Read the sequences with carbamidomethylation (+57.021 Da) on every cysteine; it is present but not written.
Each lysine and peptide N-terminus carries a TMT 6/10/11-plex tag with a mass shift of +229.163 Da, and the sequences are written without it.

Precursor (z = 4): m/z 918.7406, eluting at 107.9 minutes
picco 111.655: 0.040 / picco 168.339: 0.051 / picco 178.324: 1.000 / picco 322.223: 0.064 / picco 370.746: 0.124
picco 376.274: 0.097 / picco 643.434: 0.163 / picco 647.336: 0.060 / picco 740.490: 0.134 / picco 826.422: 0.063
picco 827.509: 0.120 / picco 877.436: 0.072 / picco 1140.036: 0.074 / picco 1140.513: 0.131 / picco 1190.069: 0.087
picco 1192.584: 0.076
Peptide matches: {"GCTVTELSDFLQAMEHTEVLQLLSPPGIK": 0.90}
PTMs: only the fixed ones
Chemical formula: C157[13C]8H269N37[15N]2O50S2
From protein: Mucosa-associated lymphoid tissue lymphoma translocation protein 1 (MALT1, Q9UDY8)
Residues: 100-128
Protein's organism: Homo sapiens
Marked peaks:
y4²⁺: 322.223
y5²⁺: 370.746
y1: 376.274
y4: 643.434
b4: 647.336
y5: 740.490
y6: 827.509
b6: 877.436
b18²⁺: 1140.036
b9: 1192.584

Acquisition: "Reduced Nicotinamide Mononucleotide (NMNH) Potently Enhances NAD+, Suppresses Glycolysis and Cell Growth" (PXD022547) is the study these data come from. This sample is of Homo sapiens origin. Sample details: material: cultured cells. enzyme=trypsin. Fragment spectra were generated by HCD and measured on Orbitrap Fusion Lumos.